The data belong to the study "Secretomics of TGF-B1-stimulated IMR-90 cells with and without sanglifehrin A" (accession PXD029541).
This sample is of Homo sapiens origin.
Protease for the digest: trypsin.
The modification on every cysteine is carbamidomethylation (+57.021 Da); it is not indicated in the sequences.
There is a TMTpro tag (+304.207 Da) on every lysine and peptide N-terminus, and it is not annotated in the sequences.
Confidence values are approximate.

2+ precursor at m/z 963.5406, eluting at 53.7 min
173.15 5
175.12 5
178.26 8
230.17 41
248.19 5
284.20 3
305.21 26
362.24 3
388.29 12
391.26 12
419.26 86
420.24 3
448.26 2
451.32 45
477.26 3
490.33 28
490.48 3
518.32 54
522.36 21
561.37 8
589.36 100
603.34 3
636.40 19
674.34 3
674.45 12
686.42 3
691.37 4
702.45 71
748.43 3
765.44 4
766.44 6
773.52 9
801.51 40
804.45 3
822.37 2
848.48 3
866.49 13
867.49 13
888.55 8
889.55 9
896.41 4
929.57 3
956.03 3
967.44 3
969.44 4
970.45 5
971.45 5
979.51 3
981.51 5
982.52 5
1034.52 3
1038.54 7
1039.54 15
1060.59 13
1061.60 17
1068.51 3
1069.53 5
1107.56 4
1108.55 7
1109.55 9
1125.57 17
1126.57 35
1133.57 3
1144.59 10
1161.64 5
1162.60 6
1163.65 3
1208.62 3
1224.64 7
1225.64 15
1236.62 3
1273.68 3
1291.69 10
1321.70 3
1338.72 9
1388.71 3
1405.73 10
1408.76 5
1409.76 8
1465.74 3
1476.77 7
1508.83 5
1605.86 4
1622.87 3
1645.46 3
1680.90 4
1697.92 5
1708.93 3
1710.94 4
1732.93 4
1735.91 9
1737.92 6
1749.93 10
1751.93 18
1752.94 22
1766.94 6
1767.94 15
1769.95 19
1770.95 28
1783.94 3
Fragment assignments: {"451.32": "y1 +K", "522.36": "y2 +A", "636.40": "y3 +N", "765.44": "y4 +E", "866.49": "y5 +T", "981.51": "y6 +D", "1038.54": "y7 +G", "1125.57": "y8 +S", "1224.64": "y9 +V", "1408.76": "y11 +AL", "419.26": "b1 +N", "518.32": "b2 +V", "589.36": "b3 +A", "702.45": "b4 +L", "801.51": "b5 +V", "888.55": "b6 +S", "1060.59": "b8 +GD", "1161.64": "b9 +T", "848.48": "y5-H2O", "1107.56": "y8-H2O", "391.26": "a1", "490.33": "a2", "561.37": "a3", "674.45": "a4", "773.52": "a5", "284.20": "internal-VAL", "305.21": "intact tag", "867.49": "y5 13C", "982.52": "y6 13C", "1061.60": "b8 13C", "1409.76": "y11 13C"}
Top candidate: NVALVSGDTENAK (prob. 99%)
Modifications: only the fixed ones
Monoisotopic mass: 1925.0715 Da
Bond coverage: 12 of 12
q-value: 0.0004
Taxon: Homo sapiens
Measured neutral mass: 1925.067 Da